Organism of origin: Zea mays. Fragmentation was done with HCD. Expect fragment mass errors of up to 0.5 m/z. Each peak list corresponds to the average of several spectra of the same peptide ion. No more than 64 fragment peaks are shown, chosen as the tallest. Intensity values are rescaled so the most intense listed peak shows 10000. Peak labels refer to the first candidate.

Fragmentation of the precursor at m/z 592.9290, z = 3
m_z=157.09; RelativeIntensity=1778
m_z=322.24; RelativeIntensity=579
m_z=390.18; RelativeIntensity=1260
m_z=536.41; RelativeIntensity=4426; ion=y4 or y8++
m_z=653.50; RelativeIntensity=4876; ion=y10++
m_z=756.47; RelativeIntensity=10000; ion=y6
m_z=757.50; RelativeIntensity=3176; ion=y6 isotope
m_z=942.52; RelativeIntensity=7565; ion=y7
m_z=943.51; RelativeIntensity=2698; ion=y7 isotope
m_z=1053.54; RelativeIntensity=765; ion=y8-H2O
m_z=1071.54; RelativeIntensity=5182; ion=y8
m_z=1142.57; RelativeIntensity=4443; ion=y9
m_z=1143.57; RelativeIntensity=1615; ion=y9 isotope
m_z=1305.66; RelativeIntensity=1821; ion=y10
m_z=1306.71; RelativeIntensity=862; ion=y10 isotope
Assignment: DINEYAEWYGHSHR
Match confidence: strong, 90%
Competing matches: -
Molecular formula: C79H105N23O25; Calculated mass: 1775.7652 Da; Intensity explained: 93%; Bonds covered: 5 of 13; Stretches of unproven order: D1-E4, Y9-R14